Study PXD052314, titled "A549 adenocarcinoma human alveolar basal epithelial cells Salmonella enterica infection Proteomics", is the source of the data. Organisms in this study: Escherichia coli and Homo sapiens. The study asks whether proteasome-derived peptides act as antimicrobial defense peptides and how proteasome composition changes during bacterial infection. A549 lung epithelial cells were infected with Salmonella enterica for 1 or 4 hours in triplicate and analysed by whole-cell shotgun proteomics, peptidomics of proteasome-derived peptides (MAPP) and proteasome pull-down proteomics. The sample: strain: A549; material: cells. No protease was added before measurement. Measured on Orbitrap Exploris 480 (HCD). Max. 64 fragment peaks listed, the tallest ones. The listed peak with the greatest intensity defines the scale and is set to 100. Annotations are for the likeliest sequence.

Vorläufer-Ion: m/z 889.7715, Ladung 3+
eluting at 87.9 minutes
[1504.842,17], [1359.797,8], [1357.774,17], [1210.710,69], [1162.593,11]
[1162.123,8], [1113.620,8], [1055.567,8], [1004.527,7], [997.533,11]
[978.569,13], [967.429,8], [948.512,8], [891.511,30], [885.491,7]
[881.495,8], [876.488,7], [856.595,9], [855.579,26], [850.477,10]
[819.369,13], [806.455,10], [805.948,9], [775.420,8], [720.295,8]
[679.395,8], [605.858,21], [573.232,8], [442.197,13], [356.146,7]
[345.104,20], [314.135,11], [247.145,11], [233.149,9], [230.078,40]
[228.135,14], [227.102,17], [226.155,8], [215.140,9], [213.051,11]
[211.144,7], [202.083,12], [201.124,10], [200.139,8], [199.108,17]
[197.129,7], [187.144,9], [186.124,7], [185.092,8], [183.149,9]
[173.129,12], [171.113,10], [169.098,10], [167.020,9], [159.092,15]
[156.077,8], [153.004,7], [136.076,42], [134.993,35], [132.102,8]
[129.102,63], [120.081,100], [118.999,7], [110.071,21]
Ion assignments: Imm-F = 120.081, y1 = 132.102, a2 = 202.083, b2-NH3 = 213.051, y2-H2O = 215.140, b2 = 230.078, y2 = 233.149, internal DPT = 314.135, b3 = 345.104, internal PEE = 356.146, internal PTDQ = 442.197, internal PTDQM = 573.232, y11²⁺ = 605.858, y12²⁺ = 679.395, y8 = 855.579, y20²⁺ = 1162.123, y11 = 1210.710, y12 = 1357.774, y13 = 1504.842
Top hit: NDDPTDQMFVFFPEEPKVGIKTI, highly likely
Mods: none; Elemental formula: C122H183N27O38S; Share of listed intensity explained: 42%; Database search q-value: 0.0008; From protein: DNA-directed RNA polymerases I, II, and III subunit RPABC1 (POLR2E, P19388); Observed mass: 2666.293 Da; Order taken from the database: N1-D2, P4-V10, P13-E15, P16-K21